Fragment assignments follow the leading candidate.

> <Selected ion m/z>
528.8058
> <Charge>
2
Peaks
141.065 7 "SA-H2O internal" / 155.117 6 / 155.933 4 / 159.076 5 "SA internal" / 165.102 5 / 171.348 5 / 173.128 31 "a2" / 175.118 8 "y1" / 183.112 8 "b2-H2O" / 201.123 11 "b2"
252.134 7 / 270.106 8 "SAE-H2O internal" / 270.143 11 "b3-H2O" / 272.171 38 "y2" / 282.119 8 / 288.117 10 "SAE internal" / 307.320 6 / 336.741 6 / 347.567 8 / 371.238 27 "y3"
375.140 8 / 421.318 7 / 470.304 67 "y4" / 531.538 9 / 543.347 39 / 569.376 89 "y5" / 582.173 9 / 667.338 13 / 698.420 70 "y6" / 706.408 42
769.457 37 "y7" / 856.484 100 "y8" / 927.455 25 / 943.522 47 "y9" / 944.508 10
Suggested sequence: LSSAEVVVPR
Certainty: 99%
Runners-up: none in contention
Calculated mass: 1055.5975 Da
Share of listed intensity explained: 72%
Cleavages seen: 9 of 9
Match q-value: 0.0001
Protein match: Insulin-like growth factor 2 mRNA-binding protein 3 (IGF2BP3, O00425)
Protein's organism: Homo sapiens
Cleavage: one end was not made by the enzyme
Order not shown by the fragments: none

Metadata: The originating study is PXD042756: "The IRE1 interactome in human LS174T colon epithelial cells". The specimen is from Homo sapiens. Affinity purification mass spectrometry in LS174T colon epithelial cells compared interaction partners of FLAG-tagged IRE1beta and IRE1alpha against empty-vector control cells. Transgene expression was induced with doxycycline, with three pulldown repeats per condition. Conditions of this sample: strain: LS174T; material: colon epithelial cell line. The peptides result from digestion with trypsin. What were the spectra measured on? Q Exactive. The peak lists were processed by MaxQuant, which moves fragments of known charge to their 1+ m/z.